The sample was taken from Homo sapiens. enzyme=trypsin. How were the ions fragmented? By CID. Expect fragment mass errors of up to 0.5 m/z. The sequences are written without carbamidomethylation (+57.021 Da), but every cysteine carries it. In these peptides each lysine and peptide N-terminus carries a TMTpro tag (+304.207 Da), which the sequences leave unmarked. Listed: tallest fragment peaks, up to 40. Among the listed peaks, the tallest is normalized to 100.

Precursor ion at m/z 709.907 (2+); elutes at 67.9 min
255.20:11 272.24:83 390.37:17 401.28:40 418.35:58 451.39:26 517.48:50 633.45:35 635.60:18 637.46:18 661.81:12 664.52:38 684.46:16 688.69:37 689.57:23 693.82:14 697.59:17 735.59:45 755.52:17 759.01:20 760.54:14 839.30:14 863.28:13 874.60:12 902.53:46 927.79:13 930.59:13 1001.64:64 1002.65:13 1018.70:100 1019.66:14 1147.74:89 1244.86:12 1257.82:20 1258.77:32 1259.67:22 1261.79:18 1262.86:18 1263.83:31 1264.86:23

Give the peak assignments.
272.24 y2+ +PR
401.28 y3+ +E
684.46 y6+ +PAD
755.52 y7+ +A
902.53 y8+ +F
1001.64 y9+ +V
418.35 b1+ +L
517.48 b2+ +V
664.52 b3+ +F
735.59 b4+ +A
1018.70 b7+ +PAD
1147.74 b8+ +E
1244.86 b9+ +P
255.20 y2-NH3+
390.37 a1+
1002.65 y9+ 13C
1019.66 b7+ 13C

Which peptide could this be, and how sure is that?
LVFAPADEPR (confidence 0.99)

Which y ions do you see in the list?
y2, y3, y6, y7, y8 and y9.

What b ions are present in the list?
b1, b2, b3, b4, b7, b8 and b9.

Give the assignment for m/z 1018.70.
The peak at m/z 1018.70 comes from b7+, that is, the first 7 residues (LVFAPAD), charge 1+.